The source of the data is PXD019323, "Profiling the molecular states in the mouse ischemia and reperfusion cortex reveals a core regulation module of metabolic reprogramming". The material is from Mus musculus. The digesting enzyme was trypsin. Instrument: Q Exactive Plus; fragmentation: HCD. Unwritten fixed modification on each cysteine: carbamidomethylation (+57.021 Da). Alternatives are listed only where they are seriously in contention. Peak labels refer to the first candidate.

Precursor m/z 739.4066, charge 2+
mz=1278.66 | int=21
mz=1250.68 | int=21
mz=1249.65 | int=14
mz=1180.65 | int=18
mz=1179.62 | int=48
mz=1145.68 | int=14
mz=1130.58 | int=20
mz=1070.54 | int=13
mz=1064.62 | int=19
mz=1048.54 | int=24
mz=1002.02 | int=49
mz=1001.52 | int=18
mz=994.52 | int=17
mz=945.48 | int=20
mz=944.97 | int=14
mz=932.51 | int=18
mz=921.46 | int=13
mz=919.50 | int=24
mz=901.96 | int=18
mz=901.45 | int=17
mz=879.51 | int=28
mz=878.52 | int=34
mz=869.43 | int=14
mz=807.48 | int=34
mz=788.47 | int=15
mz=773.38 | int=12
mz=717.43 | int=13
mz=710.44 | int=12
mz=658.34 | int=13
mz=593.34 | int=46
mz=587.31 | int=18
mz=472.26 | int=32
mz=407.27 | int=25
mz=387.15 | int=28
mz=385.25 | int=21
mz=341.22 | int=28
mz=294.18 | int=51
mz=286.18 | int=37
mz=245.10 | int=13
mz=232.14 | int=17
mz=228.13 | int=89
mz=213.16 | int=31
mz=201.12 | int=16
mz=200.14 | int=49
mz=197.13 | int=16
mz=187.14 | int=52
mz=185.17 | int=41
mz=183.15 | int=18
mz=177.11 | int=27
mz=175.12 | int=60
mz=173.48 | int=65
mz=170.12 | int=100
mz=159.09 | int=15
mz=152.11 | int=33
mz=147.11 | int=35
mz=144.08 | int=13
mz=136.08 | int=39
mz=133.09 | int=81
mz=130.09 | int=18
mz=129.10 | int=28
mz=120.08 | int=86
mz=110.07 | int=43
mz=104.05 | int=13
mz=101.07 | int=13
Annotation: b3 (228.13), imm(F) (120.08), y2 (294.18), a3 (200.14), y4 (593.34), y1 (147.11), y5 (807.48), y6 (878.52), int(AK[hydroxyisobutyryl]W) (472.26), y1-H2O (129.10), y3 (407.27), y10 (1250.68), int(VAK[hydroxyisobutyryl]) (385.25), y8 (1064.62), y1-NH3 (130.09), imm(W) (159.09)
Top candidate: GGIADSVAK[hydroxyisobutyryl]WIFK 0.90
Share of listed intensity explained: 32%
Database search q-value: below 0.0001
Protein's organism: Mus musculus
Order taken from the database: G1-I3, A4-D5, S6-V7